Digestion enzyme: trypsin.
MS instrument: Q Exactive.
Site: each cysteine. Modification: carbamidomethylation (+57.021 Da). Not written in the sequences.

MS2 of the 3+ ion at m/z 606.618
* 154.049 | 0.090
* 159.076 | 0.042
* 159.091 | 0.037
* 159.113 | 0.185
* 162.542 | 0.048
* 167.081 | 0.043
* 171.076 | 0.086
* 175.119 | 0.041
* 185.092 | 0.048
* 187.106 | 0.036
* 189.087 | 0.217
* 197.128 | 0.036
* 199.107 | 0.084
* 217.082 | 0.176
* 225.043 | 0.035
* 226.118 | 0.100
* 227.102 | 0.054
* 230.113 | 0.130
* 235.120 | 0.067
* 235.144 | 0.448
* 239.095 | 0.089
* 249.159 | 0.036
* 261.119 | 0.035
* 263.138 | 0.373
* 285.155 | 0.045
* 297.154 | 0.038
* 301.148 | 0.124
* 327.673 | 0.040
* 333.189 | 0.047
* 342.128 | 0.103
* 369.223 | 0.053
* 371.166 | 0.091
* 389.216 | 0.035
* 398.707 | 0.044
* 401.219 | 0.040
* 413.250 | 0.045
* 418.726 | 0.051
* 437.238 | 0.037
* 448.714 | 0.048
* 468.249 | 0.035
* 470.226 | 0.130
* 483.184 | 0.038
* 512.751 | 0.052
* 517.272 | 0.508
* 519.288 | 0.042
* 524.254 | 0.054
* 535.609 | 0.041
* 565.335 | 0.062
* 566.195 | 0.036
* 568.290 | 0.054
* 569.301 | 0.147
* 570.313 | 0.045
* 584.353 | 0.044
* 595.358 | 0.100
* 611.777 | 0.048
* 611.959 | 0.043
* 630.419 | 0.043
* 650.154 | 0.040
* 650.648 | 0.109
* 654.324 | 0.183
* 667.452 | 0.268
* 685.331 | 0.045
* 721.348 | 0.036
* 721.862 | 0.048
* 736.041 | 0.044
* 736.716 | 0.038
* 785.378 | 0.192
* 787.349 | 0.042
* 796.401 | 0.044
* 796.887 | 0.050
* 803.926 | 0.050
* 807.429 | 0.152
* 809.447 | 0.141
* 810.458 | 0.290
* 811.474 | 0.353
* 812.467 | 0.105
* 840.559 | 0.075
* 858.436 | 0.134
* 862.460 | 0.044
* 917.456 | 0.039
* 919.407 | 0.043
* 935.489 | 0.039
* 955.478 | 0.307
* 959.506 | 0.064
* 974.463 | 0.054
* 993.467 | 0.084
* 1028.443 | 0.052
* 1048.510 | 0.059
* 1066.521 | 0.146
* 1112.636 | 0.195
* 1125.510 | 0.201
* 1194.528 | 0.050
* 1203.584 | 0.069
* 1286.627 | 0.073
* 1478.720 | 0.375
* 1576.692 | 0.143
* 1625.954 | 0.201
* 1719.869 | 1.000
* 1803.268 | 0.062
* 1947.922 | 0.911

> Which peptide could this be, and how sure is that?
1) KGQVIS[Phospho]PDQMHPSWK: almost certain

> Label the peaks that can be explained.
W immonium: 159.091
b3-NH3: 297.154
y5++: 327.673
y2: 333.189
b4: 413.250
y7-NH3++: 448.714
b9-H3PO4++: 468.249
y4: 517.272
b6-H3PO4: 595.358
y5: 654.324
y6: 785.378
y14-H3PO4++: 796.401
b8-H3PO4: 807.429
b9-H3PO4: 935.489
y8: 1028.443
b10-H3PO4: 1066.521
y9: 1125.510
y10-H3PO4: 1194.528
b11-H3PO4: 1203.584

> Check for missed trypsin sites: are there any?
1 altogether: after K1.